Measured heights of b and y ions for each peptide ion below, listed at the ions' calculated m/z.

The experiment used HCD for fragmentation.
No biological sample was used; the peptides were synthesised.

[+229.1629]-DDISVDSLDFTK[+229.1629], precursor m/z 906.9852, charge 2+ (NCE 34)
345.197 30 b1
376.276 37 y1
460.224 100 b2
477.323 27 y2
573.308 33 b3
624.392 80 y3
660.340 27 b4
739.419 21 y4
759.409 18 b5
852.503 9 y5
874.436 70 b6
939.535 56 y6
961.468 14 b7
1054.562 22 y7
1074.552 6 b8
1153.630 9 y8
1189.579 45 b9
1240.662 23 y9
1336.647 7 b10
1353.746 18 y10
1437.695 4 b11
1468.773 7 y11

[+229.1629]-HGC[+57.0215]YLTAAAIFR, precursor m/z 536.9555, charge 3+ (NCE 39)
175.119 42 y1
184.118 8 b1^2
212.629 4 b2^2
292.644 59 b3^2
322.187 18 y2
367.229 21 b1
374.176 20 b4^2
424.251 22 b2
435.271 15 y3
506.309 32 y4
577.346 53 y5
584.281 100 b3
648.383 52 y6
747.345 54 b4
749.430 83 y7
860.429 10 b5
862.515 17 y8

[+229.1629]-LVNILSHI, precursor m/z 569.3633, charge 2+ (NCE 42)
269.161 36 y2
343.254 28 b1
356.193 10 y3
442.323 28 b2
469.277 1 y4
556.366 100 b3
669.450 58 b4
782.534 24 b5
869.566 14 b6